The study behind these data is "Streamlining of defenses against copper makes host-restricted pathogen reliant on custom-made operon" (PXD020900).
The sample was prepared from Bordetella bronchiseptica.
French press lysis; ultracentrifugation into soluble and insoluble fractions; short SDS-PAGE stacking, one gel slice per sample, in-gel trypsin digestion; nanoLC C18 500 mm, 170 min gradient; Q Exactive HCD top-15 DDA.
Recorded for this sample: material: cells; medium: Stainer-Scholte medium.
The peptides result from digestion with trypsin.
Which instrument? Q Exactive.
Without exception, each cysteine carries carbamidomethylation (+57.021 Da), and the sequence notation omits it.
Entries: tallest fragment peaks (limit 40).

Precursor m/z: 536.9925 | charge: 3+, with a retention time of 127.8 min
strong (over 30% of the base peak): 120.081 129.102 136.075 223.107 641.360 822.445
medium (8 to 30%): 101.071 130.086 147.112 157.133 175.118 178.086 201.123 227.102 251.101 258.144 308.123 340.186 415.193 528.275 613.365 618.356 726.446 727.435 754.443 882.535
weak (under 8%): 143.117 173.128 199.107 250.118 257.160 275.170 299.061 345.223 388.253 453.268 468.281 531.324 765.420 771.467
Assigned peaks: 101.071: immonium Q, 129.102: y1-18, 130.086: y1-17, 147.112: y1, 257.160: y2-18, 258.144: y2-17, 275.170: y2, 340.186: internal PEL, 388.253: y3, 415.193: b3, 453.268: internal PELL, 468.281: internal IKPE, 528.275: b4, 613.365: a5, 641.360: b5, 726.446: a6, 727.435: y6, 754.443: b6, 882.535: b7
Putative IDs:
1. REELLIKPELLQK	99%
Elemental formula: C73H129N19O21
Monoisotopic mass: 1607.9610 Da
Precursor mass error: -3.3 ppm
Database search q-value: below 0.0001
Organism: Bordetella bronchiseptica
Another precursor seems to contribute: SYGFSSVGLR (2+, m/z 536.77): 175.118: y1, 251.101: b2, 308.123: b3, 345.223: y3, 531.324: y5, 618.356: y6, 765.420: y7, 822.445: y8